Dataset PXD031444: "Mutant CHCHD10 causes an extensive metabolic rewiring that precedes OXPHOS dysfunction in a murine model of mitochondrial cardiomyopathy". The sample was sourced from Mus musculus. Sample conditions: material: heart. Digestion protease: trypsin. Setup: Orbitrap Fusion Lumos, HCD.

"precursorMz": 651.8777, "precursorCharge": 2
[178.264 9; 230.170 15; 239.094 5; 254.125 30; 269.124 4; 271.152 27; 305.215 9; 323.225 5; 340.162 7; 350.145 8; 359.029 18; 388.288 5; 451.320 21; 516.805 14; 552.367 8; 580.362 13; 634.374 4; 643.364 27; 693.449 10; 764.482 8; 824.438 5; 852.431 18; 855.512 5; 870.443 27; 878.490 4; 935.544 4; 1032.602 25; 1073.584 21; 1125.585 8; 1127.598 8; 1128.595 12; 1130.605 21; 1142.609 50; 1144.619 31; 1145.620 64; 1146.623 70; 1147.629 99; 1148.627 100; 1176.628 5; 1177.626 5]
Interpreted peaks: 451.320 [y1 +K[TMTpro]] | 580.362 [y2 +E] | 693.449 [y3 +L] | 764.482 [y4 +A] | 935.544 [y6 +GN] | 1032.602 [y7 +P] | 516.805 [y7++] | 271.152 [b2 +NR] | 852.431 [b8] | 254.125 [b2-NH3] | 824.438 [a8] | 643.364 [prec-NH3++] | 269.124 [PGN internal] | 340.162 [PGNA internal] | 305.215 [cleaved tag]
Call: NRPGNALEK[TMTpro]
Confidence: 99%
Matched intensity: 27%; Bond coverage: 6 of 8; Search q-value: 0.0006; Species: Mus musculus; Measured neutral mass: 1301.741 Da; Residues the ladder does not order: N1-R2, G4-N5